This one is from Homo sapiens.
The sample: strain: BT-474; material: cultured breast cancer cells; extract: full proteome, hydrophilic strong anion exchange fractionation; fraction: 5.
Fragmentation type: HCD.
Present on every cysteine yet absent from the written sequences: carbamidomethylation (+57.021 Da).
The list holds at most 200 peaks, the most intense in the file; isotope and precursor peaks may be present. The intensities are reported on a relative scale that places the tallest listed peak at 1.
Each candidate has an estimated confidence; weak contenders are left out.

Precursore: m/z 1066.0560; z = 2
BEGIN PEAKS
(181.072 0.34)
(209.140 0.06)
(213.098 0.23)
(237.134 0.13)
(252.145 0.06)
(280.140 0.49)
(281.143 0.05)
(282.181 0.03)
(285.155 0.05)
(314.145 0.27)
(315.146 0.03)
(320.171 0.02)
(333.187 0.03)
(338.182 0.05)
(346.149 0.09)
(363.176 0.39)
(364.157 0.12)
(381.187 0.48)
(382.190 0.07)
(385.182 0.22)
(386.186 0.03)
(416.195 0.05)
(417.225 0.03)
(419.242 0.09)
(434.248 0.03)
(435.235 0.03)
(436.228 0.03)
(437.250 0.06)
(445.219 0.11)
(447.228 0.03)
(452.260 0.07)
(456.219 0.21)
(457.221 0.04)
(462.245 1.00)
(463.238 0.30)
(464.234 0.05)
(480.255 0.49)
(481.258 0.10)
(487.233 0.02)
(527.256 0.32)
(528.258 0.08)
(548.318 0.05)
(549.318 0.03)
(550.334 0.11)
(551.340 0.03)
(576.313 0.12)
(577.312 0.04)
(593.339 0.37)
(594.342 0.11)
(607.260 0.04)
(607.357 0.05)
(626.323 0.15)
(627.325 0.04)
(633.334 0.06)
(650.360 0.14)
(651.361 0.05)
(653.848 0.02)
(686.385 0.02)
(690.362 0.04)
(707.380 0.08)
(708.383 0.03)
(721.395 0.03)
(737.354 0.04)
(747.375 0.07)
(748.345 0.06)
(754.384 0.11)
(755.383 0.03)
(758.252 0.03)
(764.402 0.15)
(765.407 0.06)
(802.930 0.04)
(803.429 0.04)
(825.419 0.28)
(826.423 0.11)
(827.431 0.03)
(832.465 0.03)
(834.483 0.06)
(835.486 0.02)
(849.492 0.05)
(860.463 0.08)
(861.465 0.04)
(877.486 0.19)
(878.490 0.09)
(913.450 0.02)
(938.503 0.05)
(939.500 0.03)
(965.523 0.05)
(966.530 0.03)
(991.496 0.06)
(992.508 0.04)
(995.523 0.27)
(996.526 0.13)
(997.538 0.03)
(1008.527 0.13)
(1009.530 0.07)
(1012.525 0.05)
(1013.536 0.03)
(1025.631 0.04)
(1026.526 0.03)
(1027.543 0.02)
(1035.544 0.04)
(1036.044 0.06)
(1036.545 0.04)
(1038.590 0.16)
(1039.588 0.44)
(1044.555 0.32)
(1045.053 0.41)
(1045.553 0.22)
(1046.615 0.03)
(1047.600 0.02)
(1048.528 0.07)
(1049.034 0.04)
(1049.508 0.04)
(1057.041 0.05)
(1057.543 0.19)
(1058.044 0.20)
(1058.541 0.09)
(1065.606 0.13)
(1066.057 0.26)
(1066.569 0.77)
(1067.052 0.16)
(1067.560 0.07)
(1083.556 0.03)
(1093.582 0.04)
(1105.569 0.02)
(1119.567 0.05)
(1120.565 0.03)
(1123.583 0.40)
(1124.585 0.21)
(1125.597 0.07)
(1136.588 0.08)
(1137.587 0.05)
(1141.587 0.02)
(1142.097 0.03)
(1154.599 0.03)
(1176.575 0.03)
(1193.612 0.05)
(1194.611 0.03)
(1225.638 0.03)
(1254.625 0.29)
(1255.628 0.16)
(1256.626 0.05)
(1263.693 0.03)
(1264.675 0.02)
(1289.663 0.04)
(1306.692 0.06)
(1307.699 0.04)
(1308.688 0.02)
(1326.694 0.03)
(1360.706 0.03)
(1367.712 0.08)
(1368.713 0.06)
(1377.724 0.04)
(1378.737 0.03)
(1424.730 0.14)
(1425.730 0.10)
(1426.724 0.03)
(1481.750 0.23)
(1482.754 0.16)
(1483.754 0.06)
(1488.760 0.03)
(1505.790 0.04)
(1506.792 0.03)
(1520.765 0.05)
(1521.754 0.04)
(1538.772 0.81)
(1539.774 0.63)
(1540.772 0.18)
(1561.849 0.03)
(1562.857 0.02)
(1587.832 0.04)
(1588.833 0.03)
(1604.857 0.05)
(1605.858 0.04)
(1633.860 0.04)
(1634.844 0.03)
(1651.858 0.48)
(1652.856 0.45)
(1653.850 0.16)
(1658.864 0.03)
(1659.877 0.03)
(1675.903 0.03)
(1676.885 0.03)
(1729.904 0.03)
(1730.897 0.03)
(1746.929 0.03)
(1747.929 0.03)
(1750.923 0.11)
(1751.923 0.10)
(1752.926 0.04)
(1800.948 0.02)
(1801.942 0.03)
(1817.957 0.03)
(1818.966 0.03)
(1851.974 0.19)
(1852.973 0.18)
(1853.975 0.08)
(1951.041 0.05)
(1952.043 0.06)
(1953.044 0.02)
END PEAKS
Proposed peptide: [Carbamyl]-HVTVIGGGLMGAGIAQVAAATGH (near certain, 99%)
Calculated monoisotopic mass: 2130.1004 Da | Mass error: -1.4 ppm | Intensity explained: 70% | Protein match: Hydroxyacyl-coenzyme A dehydrogenase, mitochondrial (HADH, Q16836) | Organism: Homo sapiens | Observed mass: 2130.097 Da | Stretches of unproven order: G11-A12, G22-H23
Assignments:
| m/z | ion |
|---|---|
| 181.07 | b1 |
| 213.10 | y2 |
| 252.15 | a2 |
| 280.14 | b2 |
| 281.14 | b2 isotope |
| 285.16 | internal-IGGG |
| 314.15 | y3 |
| 315.15 | y3 isotope |
| 363.18 | b3-H2O |
| 381.19 | b3 |
| 382.19 | b3 isotope |
| 385.18 | y4 |
| 386.19 | y4 isotope |
| 452.26 | a4 |
| 456.22 | y5 |
| 457.22 | y5 isotope |
| 462.25 | b4-H2O |
| 480.26 | b4 |
| 481.26 | b4 isotope |
| 527.26 | y6 |
| 528.26 | y6 isotope |
| 593.34 | b5 |
| 594.34 | b5 isotope |
| 626.32 | y7 |
| 627.33 | y7 isotope |
| 650.36 | b6 |
| 651.36 | b6 isotope |
| 653.85 | b14++ |
| 707.38 | b7 |
| 708.38 | b7 isotope |
| 737.35 | y8-NH3 |
| 754.38 | y8 |
| 755.38 | y8 isotope |
| 764.40 | b8 |
| 765.41 | b8 isotope |
| 802.93 | b17++ |
| 803.43 | b17++ isotope |
| 825.42 | y9 |
| 826.42 | y9 isotope |
| 827.43 | y9 2nd isotope |
| 849.49 | a9 |
| 877.49 | b9 |
| 878.49 | b9 isotope |
| 938.50 | y10 |
| 939.50 | y10 isotope |
| 995.52 | y11 |
| 996.53 | y11 isotope |
| 1008.53 | b10 |
| 1009.53 | b10 isotope |
| 1057.04 | prec-H2O++ |
| 1057.54 | prec-NH3++ |
| 1058.04 | prec-NH3++ isotope |
| 1058.54 | prec-NH3++ 2nd isotope |
| 1066.06 | prec++ |
| 1105.57 | y13-H2O |
| 1123.58 | y13 |
| 1124.59 | y13 isotope |
| 1125.60 | y13 2nd isotope |
| 1136.59 | b12 |
| 1137.59 | b12 isotope |
| 1193.61 | b13 |
| 1194.61 | b13 isotope |
| 1254.63 | y14 |
| 1255.63 | y14 isotope |
| 1256.63 | y14 2nd isotope |
| 1306.69 | b14 |
| 1307.70 | b14 isotope |
| 1367.71 | y15 |
| 1368.71 | y15 isotope |
| 1377.72 | b15 |
| 1378.74 | b15 isotope |
| 1424.73 | y16 |
| 1425.73 | y16 isotope |
| 1426.72 | y16 2nd isotope |
| 1481.75 | y17 |
| 1482.75 | y17 isotope |
| 1483.75 | y17 2nd isotope |
| 1488.76 | b16-NH3 |
| 1505.79 | b16 |
| 1506.79 | b16 isotope |
| 1520.77 | y18-H2O |
| 1538.77 | y18 |
| 1539.77 | y18 isotope |
| 1540.77 | y18 2nd isotope |
| 1587.83 | b17-NH3 |
| 1588.83 | b17-NH3 isotope |
| 1604.86 | b17 |
| 1605.86 | b17 isotope |
| 1651.86 | y19 |
| 1652.86 | y19 isotope |
| 1653.85 | y19 2nd isotope |
| 1658.86 | b18-NH3 |
| 1659.88 | b18-NH3 isotope |
| 1675.90 | b18 |
| 1729.90 | b19-NH3 |
| 1730.90 | b19-NH3 isotope |
| 1746.93 | b19 |
| 1747.93 | b19 isotope |
| 1750.92 | y20 |
| 1751.92 | y20 isotope |
| 1752.93 | y20 2nd isotope |
| 1800.95 | b20-NH3 |
| 1801.94 | b20-NH3 isotope |
| 1817.96 | b20 |
| 1818.97 | b20 isotope |
| 1851.97 | y21 |
| 1852.97 | y21 isotope |
| 1853.98 | y21 2nd isotope |
| 1951.04 | y22 |
| 1952.04 | y22 isotope |
| 1953.04 | y22 2nd isotope |